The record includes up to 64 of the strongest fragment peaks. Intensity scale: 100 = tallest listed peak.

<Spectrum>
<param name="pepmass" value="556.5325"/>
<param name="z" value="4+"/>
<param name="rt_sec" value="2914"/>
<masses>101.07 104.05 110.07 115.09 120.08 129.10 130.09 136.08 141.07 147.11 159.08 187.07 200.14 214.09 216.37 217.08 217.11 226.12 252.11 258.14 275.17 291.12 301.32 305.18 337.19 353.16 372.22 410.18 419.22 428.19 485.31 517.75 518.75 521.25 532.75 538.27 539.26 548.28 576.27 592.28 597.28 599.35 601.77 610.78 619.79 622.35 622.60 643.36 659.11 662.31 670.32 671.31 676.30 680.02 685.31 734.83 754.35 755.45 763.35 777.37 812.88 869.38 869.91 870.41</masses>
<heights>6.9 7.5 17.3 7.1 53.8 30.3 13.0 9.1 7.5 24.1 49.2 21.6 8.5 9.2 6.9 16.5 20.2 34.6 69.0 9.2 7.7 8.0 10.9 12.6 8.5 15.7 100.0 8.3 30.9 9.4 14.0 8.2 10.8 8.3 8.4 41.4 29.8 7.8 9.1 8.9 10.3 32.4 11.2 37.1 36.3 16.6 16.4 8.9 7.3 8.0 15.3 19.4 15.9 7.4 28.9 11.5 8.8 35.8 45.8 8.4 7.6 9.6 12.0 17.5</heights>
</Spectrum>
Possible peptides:
* DAFGTAHRAHSSMVGVNLPQK, 99%
Modified residues: none | Theoretical neutral mass: 2222.1015 Da | Error: -0.3 ppm | Backbone bonds with an ion: 12 of 20 | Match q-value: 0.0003 | Organism: Mus musculus | Order not fixed by the main ion series: D1-A2, F3-H10
Peaks accounted for: 372.22 [y3+], 120.08 [immonium F], 159.08 [a2+], 763.35 [b15++], 610.78 [b12-H2O++], 619.79 [b12++], 755.45 [y7+], 226.12 [internal PQ], 599.35 [y5+], 129.10 [y1-H2O+], 685.31 [b13++], 147.11 [y1+], 187.07 [b2+], 870.41 [b17++ 13C], 110.07 [immonium H], 676.30 [b13-H2O++], 485.31 [y4+], 130.09 [y1-NH3+], 869.91 [b17++], 734.83 [b14++], 258.14 [y2-NH3+], 576.27 [b11++], 754.35 [b15-H2O++], 532.75 [b10++], 275.17 [y2+], 812.88 [b16++], 104.05 [immonium M], 101.07 [immonium Q]

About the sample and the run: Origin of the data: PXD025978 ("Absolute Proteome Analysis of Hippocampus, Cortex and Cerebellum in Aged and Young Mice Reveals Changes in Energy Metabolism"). The sample was sourced from Mus musculus. The sample: strain: C57BL/10J; extract: SDS lysate, MED FASP LysC and trypsin digest. Cleavage enzyme: trypsin. The instrument in this experiment was Q Exactive HF; ions were fragmented by HCD.